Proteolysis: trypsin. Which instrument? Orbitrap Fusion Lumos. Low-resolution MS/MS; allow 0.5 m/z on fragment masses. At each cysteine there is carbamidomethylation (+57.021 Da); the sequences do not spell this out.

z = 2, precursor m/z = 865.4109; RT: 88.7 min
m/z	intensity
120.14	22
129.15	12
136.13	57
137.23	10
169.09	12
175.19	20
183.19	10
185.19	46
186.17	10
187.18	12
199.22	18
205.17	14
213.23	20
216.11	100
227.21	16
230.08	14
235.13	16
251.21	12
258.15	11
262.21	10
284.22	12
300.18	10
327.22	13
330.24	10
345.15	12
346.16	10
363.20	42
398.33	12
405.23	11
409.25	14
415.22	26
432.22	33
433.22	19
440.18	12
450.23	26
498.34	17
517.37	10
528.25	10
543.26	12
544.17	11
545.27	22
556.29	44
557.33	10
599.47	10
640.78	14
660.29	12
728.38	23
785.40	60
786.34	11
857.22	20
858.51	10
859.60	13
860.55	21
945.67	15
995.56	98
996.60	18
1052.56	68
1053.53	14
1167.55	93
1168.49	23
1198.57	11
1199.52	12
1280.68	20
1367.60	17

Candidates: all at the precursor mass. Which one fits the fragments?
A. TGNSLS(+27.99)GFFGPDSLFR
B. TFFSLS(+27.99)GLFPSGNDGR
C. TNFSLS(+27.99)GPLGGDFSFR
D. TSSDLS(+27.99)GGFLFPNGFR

The answer is C, TNFSLS(+27.99)GPLGGDFSFR. The matched b and y ions number 4 for A, 1 for B, 16 for C and 3 for D.

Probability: 90%
Peaks accounted for:
y1	175.19
y3	409.25
y4	556.29
y6	728.38
y7	785.40
y9	995.56
y9++	498.34
y10	1052.56
y11	1167.55
y12	1280.68
y12++	640.78
y13	1367.60
b2	216.11
b3	363.20
b4	450.23
b3-H2O	345.15
b4-H2O	432.22
b5-H2O	545.27
b6-H2O	660.29
imm(F)	120.14
y4 isotope	557.33
y7 isotope	786.34
y9 isotope	996.60
y10 isotope	1053.53
y11 isotope	1168.49